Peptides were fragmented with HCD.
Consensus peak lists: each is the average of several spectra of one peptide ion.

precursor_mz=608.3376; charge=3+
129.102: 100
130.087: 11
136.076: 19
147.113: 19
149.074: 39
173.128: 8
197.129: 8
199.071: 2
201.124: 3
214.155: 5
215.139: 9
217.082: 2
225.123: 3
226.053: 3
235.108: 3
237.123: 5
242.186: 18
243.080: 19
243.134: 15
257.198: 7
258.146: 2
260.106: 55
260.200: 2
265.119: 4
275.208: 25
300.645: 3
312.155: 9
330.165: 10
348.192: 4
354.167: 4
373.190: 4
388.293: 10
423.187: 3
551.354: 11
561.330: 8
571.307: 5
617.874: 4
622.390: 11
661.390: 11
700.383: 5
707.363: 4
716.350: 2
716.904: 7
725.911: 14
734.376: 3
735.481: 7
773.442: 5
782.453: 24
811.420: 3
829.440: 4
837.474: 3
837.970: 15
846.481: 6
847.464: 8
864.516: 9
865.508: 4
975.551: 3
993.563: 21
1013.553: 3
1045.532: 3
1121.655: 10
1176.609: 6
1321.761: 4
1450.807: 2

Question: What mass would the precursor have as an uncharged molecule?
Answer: M = (m/z − 1.00728) × 3 = 1821.991 Da.

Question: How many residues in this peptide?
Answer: Residue count: 15.

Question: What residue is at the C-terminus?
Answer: Lysine, K.

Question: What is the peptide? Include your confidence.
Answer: MQIESLKEELAYLKK
Probability: 0.99

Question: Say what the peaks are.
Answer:
147.113  y1 +K
275.208  y2 +K
388.293  y3 +L
551.354  y4 +Y
622.390  y5 +A
735.481  y6 +L
864.516  y7 +E
993.563  y8 +E
1121.655  y9 +K
561.330  y9++
617.874  y10++ +L
1321.761  y11 +S
661.390  y11++
1450.807  y12 +E
725.911  y12++
782.453  y13++ +I
846.481  y14++ +Q
260.106  b2 +MQ
373.190  b3 +I
129.102  y1-H2O
130.087  y1-NH3
257.198  y2-H2O
975.551  y8-H2O
716.904  y12-H2O++
773.442  y13-H2O++
837.474  y14-H2O++
837.970  y14-NH3++
243.080  b2-NH3
173.128  internal-SL-CO
199.071  internal-ES-H2O
201.124  internal-SL
215.139  internal-IE-CO
217.082  internal-ES
225.123  internal-IE-H2O
235.108  internal-AY
242.186  internal-LK
243.134  internal-IE
258.146  internal-KE
312.155  internal-IES-H2O
330.165  internal-IES
348.192  internal-LAY
136.076  imm. Y
865.508  y7 iso1

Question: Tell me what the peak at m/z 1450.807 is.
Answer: Ion: y12. m/z: 1450.807. Corresponds to the last 12 residues (ESLKEELAYLKK), charge 1+.

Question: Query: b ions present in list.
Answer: b2 and b3.